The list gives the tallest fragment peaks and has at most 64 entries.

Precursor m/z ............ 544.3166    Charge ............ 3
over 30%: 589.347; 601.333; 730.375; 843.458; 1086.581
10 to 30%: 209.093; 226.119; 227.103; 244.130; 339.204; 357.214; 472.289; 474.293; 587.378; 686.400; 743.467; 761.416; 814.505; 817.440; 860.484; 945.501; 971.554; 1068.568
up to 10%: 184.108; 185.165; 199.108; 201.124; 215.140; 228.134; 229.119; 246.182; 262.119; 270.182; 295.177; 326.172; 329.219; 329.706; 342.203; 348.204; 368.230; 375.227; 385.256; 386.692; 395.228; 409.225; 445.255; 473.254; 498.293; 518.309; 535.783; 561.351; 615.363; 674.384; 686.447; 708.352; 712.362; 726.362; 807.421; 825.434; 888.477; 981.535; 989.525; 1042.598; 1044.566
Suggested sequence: PLHIGAPMAGVIVEVK
Probability: 99%
Modifications: none
Share of listed intensity explained: 41%
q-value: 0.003
From protein: Pyruvate carboxylase 1 (PYC1, P11154)
Position in protein: 1100-1115
Protein's organism: Saccharomyces cerevisiae
Measured neutral mass: 1629.928 Da
Order not shown by the fragments: P1-H3, I4-G5, V15-K16
Annotation: 226.119 is internal GAP, 228.134 is internal AGV, 246.182 is y2, 270.182 is internal GVI, 295.177 is b6++, 339.204 is internal IGAP, 342.203 is internal IVE, 348.204 is b3, 357.214 is y3-H2O, 375.227 is y3, 409.225 is b8++, 473.254 is b10++, 474.293 is y4, 518.309 is b5, 561.351 is a6, 587.378 is y5, 589.347 is b6, 686.400 is b7, 686.447 is y6, 743.467 is y7, 814.505 is y8, 817.440 is b8, 860.484 is a9, 888.477 is b9, 945.501 is b10, 1042.598 is y10, 1044.566 is b11

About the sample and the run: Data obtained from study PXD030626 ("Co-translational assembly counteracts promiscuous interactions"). The sample derives from Saccharomyces cerevisiae. The study asks whether structural motifs in yeast nucleoporins drive co-translational assembly of nuclear pore subcomplexes. Quantitative mass spectrometry of StrepII-tagged Nsp1 pull-downs compared complex composition between Nup57 wild-type and Nup57 mutant strains (alpha-beta domain deletion and CCS1 chimeras with Nup82). Experimental condition: material: affinity pull-down eluate. The protease here was trypsin. The instrument in this experiment was Orbitrap Fusion Lumos. Fragment peaks have been charge-reduced to 1+ wherever their charge could be determined.